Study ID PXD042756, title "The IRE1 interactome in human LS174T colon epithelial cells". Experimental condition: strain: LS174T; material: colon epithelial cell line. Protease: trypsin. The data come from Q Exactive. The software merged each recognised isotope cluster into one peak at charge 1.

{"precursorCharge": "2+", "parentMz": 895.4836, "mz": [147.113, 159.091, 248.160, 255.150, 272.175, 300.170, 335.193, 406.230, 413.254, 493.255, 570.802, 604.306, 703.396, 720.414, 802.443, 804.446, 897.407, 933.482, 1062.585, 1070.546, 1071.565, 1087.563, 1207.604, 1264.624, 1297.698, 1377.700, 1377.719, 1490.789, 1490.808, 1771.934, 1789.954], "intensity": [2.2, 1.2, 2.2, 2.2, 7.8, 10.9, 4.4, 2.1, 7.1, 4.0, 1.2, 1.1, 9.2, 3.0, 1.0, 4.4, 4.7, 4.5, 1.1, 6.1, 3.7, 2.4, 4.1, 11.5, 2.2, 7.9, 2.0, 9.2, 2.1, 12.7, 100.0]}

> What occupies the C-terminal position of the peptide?
K, that is, lysine.

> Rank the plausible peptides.
WLLIGHHETPLSASTK
Chance of being right: 0.99

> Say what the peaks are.
1789.954 prec | 1264.624 y12 | 300.170 b2 | 703.396 y7 | 1490.789 y14 | 272.175 a2 | 413.254 b3 | 1070.546 y10 | 933.482 y9 | 335.193 y3 | 804.446 y8 | 1207.604 y11 | 493.255 y5 | 720.414 b6 | 1087.563 b9 | 248.160 y2 | 1297.698 b11 | 147.113 y1 | 406.230 y4 | 1377.719 y13 | 159.091 imm W | 604.306 y11²⁺ | 802.443 y15²⁺

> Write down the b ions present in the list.
b2, b3, b6, b9 and b11.

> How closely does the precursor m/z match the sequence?
The theoretical m/z is 895.4834, which gives an error of +0.2 ppm.